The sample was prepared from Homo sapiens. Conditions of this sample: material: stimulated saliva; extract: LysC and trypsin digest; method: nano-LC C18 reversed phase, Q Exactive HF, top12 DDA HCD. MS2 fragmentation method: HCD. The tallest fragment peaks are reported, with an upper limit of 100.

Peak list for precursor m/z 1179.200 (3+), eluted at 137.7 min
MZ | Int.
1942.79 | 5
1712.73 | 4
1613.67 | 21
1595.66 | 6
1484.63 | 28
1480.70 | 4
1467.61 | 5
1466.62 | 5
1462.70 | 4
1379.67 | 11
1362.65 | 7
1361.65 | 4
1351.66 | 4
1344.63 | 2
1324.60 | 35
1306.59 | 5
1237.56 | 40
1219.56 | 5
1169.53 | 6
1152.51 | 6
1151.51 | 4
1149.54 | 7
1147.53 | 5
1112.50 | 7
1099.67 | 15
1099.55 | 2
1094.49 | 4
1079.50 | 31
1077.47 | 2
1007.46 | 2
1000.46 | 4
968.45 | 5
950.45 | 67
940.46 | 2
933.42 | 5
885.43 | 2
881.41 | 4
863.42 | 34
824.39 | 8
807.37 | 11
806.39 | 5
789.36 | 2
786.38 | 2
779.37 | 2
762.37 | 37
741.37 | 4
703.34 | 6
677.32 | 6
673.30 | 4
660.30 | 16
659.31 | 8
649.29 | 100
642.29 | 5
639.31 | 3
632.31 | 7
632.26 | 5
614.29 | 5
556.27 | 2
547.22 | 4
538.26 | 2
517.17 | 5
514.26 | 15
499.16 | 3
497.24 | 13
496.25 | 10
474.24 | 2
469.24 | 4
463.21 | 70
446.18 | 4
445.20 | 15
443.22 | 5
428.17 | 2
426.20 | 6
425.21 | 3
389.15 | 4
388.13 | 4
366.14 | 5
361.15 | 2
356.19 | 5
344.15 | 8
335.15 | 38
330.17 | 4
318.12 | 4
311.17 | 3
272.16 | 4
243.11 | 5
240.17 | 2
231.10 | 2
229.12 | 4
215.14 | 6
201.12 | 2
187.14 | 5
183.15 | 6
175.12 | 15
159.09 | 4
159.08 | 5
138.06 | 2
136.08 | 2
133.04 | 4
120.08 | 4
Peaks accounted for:
m/z 120.08: F immonium
m/z 133.04: C(cam) immonium
m/z 136.08: Y immonium
m/z 159.08: b2
m/z 159.09: W immonium
m/z 175.12: y1
m/z 187.14: internal IT-CO
m/z 201.12: internal LD-CO
m/z 215.14: internal IT
m/z 229.12: internal LD
m/z 231.10: internal TE
m/z 243.11: internal GNA
m/z 272.16: b3
m/z 311.17: b4-H2O
m/z 318.12: y2-NH3
m/z 330.17: internal TLD
m/z 335.15: y2
m/z 344.15: internal LDD
m/z 356.19: internal ALGN
m/z 389.15: internal VEC[+57.0215]
m/z 425.21: b5-H2O
m/z 426.20: b5-NH3
m/z 443.22: b5
m/z 445.20: y3-H2O
m/z 446.18: y3-NH3
m/z 463.21: y3
m/z 496.25: b6-H2O
m/z 497.24: b6-NH3
m/z 514.26: b6
m/z 632.26: y4-NH3
m/z 649.29: y4
m/z 659.31: b7-H2O
m/z 660.30: b7-NH3
m/z 677.32: b7
m/z 762.37: y5
m/z 806.39: b8-H2O
m/z 807.37: b8-NH3
m/z 824.39: b8
m/z 863.42: y6
m/z 881.41: b9
m/z 933.42: y7-NH3
m/z 940.46: a10
m/z 950.45: y7
m/z 968.45: b10
m/z 1007.46: b11-H2O
m/z 1079.50: y8
m/z 1094.49: b12-H2O
m/z 1112.50: b12
m/z 1151.51: b13-H2O
m/z 1152.51: b13-H2O 13C
m/z 1169.53: b13
m/z 1219.56: y10-H2O
m/z 1237.56: y10
m/z 1306.59: y11-H2O
m/z 1324.60: y11
m/z 1351.66: a15
m/z 1361.65: b15-H2O
m/z 1362.65: b15-H2O 13C
m/z 1379.67: b15
m/z 1462.70: b16-H2O
m/z 1466.62: y12-H2O
m/z 1467.61: y12-NH3
m/z 1480.70: b16
m/z 1484.63: y12
m/z 1595.66: y13-H2O
m/z 1613.67: y13
m/z 1712.73: y14
m/z 1942.79: y16
ID: SALGNAYFGSGSGPITLDDVEC[+57.0215]SGTESTLWQC[+57.0215]R
Probability correct: 99%
Modified residues: carbamidomethylation on C22 and carbamidomethylation on C32
Formula: C149H227N41O55S2
Backbone bonds with an ion: 26 of 32
Protein match: Scavenger receptor cysteine-rich domain-containing protein DMBT1 (DMBT1, Q9UGM3)
Residues: 1934-1966
Protein's organism: Homo sapiens
Neutral mass: 3534.578 Da